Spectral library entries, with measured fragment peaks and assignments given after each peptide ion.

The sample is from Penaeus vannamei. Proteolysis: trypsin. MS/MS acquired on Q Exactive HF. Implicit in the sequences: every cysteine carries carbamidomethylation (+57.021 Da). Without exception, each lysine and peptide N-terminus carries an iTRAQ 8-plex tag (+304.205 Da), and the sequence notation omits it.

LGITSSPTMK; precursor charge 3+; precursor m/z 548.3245
110.071 : 15, 136.076 : 19,
139.086 : 25, 141.093 : 25,
143.101 : 15, 145.099 : 20,
147.109 : 25, 149.116 : 25,
157.097 : 22, 158.081 : 13,
159.104 : 15, 160.088 : 18,
163.111 : 11, 171.113 : 16,
175.120 : 13, 199.108 : 12,
201.182 : 35, 203.183 : 30,
205.190 : 28, 219.192 : 45,
221.194 : 37, 223.201 : 41,
253.079 : 14, 305.207 : 45 <cleaved tag>,
345.225 : 15, 390.730 : 24 <y4++>,
418.291 : 66 <b1+>, 420.237 : 16,
451.313 : 100 <y1+>, 452.322 : 12,
475.312 : 66 <b2+>, 530.359 : 15,
582.353 : 32 <y2+>, 588.396 : 37 <b3+>,
620.352 : 18, 683.399 : 20 <y3+>,
693.387 : 13, 758.468 : 12 <b5-H2O+>,
780.453 : 23 <y4+>, 845.501 : 11 <b6-H2O+>
Probability correct: 99%